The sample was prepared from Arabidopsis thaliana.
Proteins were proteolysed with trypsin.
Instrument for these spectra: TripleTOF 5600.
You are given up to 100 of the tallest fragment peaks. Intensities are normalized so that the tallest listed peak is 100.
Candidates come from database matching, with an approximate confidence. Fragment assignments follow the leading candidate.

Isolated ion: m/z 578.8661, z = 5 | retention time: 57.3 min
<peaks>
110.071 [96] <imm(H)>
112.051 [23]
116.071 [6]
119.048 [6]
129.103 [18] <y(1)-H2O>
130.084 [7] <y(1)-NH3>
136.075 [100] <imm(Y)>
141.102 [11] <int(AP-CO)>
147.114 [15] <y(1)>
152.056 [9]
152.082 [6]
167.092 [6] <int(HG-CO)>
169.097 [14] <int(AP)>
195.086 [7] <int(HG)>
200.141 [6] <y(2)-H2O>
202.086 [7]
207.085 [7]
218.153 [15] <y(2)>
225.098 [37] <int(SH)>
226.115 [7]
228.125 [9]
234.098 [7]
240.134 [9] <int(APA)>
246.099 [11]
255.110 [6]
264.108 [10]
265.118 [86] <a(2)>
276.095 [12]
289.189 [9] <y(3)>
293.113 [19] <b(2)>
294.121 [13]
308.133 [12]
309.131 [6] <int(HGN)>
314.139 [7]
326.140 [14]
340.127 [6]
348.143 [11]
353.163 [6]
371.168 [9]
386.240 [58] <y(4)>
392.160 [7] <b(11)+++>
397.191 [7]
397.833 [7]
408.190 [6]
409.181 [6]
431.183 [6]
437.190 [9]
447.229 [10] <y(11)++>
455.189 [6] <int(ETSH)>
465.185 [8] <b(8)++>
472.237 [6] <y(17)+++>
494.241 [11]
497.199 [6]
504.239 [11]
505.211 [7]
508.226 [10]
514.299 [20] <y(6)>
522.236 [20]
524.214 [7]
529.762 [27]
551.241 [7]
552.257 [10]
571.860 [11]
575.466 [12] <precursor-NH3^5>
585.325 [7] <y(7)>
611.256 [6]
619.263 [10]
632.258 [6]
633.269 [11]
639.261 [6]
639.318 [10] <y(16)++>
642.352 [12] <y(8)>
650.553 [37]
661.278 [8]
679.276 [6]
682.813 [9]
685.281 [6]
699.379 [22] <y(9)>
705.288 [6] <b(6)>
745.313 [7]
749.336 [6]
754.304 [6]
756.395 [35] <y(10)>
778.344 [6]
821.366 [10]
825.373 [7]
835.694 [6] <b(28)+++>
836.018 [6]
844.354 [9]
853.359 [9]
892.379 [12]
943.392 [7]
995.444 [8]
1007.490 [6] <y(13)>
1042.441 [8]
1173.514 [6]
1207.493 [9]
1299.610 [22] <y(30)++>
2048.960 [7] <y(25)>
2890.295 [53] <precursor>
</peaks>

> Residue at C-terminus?
Residue: lysine (K).

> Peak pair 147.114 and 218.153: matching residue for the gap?
The gap is 71.039, which matches alanine (A), residue mass 71.037.

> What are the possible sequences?
YETSHSHSSTGGTGSHGNVGGHGGGAGAPAAK (confidence 99%)

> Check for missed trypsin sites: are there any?
None.

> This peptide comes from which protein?
Nodulin-related protein 1 (NRP1, Q9ZQ80), residues 132 to 163; number of other genes with the same peptide: 2.

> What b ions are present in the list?
b2, b6, b8, b11 and b28.

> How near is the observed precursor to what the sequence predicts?
We calculate m/z 578.8628, so the error is +5.8 ppm.